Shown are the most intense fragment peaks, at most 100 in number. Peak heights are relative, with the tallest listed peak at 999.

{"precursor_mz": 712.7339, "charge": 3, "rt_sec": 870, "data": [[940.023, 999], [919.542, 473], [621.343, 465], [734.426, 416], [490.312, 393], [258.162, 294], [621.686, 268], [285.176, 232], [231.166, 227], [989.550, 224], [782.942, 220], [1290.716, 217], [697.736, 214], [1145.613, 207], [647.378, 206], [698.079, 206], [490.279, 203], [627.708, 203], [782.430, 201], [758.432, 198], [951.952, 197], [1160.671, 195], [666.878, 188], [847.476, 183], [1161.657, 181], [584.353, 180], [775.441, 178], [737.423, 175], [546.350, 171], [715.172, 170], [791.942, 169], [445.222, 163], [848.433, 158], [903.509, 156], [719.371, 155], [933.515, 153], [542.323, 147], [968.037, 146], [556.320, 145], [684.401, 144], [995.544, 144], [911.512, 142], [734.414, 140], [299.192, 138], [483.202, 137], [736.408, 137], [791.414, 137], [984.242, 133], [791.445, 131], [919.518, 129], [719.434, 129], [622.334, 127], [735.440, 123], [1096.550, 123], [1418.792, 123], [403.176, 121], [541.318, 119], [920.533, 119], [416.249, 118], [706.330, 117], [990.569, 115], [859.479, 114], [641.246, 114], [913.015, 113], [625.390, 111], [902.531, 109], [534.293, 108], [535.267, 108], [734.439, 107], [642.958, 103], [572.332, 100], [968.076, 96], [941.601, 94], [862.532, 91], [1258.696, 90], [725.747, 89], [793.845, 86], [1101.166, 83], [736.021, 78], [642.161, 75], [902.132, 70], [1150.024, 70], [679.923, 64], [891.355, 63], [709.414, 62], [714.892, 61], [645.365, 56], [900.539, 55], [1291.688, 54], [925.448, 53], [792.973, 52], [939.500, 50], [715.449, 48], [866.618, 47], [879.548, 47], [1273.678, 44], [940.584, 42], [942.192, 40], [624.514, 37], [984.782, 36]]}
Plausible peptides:
#1 [Carbamidomethyl]-TVGQLYKEQLGKLMTTLR	85%
Modifications: carbamidomethylation on the N-terminus | Formula: C94H162N26O28S | Calculated monoisotopic mass: 2135.1773 Da | Share of listed intensity explained: 28% | Backbone bonds with an ion: 11 of 17 | Source protein: Myosin-11 (Myh11, Q69ZX3) | Location: 664-681
Ion assignments: 534.293 -> int LYKE; 556.320 -> b_5; 572.332 -> y_10-NH3 2+; 621.343 -> y_5; 645.365 -> y_11 2+; 709.414 -> y_12 2+; 719.371 -> b_6; 734.426 -> y_6; 758.432 -> b_13 2+; 782.430 -> y_13-NH3 2+; 847.476 -> b_7; 862.532 -> y_7; 911.512 -> y_15 2+; 919.542 -> y_8; 940.023 -> y_16 2+; 989.550 -> y_17 2+; 1160.671 -> y_10

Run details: Source species: Mus musculus. Conditions of this sample: method: nanoLC-MS/MS, timsTOF Pro. Enzyme: trypsin.